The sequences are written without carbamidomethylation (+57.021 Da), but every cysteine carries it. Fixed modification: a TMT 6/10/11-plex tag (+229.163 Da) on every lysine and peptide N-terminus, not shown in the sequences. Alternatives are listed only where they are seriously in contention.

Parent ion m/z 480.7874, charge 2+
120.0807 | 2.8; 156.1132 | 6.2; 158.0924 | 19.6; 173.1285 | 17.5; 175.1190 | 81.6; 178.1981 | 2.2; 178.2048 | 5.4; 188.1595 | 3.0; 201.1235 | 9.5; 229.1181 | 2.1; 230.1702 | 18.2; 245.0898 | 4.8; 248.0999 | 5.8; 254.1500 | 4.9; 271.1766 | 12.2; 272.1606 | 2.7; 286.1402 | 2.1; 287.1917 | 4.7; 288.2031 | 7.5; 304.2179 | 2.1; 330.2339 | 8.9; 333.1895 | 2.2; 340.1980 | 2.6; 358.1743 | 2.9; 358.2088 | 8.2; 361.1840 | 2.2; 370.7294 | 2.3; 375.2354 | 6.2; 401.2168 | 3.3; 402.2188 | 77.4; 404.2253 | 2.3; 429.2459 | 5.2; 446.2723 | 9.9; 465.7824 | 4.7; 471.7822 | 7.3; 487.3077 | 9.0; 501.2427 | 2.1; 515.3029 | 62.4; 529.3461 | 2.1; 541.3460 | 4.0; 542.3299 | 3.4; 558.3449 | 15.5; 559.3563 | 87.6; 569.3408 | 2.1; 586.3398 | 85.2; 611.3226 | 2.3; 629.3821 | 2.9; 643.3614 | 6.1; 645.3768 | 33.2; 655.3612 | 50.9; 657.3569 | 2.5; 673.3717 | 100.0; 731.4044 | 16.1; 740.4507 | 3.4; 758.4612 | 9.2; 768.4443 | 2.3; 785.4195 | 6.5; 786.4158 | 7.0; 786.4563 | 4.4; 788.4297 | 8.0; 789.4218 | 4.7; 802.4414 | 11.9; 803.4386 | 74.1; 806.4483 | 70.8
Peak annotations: 175.1190: y1 +R, 288.2031: y2 +I, 375.2354: y3 +S, 446.2723: y4 +A, 559.3563: y5 +L, 287.1917: b1 +G, 402.2188: b2 +D, 515.3029: b3 +L, 586.3398: b4 +A, 673.3717: b5 +S, 786.4563: b6 +I, 158.0924: y1-NH3, 271.1766: y2-NH3, 358.2088: y3-NH3, 429.2459: y4-NH3, 541.3460: y5-H2O, 542.3299: y5-NH3, 657.3569: y6-NH3, 655.3612: b5-H2O, 768.4443: b6-H2O, 487.3077: a3, 558.3449: a4, 645.3768: a5, 758.4612: a6, 471.7822: precursor-H2O²⁺, 173.1285: int. SI-CO, 201.1235: int. SI, 229.1181: int. DL, 254.1500: int. LAS-H2O, 272.1606: int. LAS, 230.1702: whole tag
Leading candidate: GDLASIR
Est. probability: 99%
Theoretical neutral mass: 959.5603 Da | Matched intensity: 73% | Bonds covered: 6 of 6 | Taxon: Mus musculus | Order not fixed by the main ion series: none

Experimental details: The biological material was derived from Mus musculus. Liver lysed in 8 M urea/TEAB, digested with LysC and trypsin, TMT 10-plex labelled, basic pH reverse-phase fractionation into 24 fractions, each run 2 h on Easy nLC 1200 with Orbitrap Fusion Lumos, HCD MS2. Sample details: run type: fraction series; material: liver; genotype: Hlcs floxed; time: 24 h fasted; tmt mix: eGFP-injected control and iCre-injected Hlcs liver knockout; fraction: 18. Digestion enzyme: trypsin. Instrument used: Orbitrap Fusion Lumos. Fragmentation used: HCD.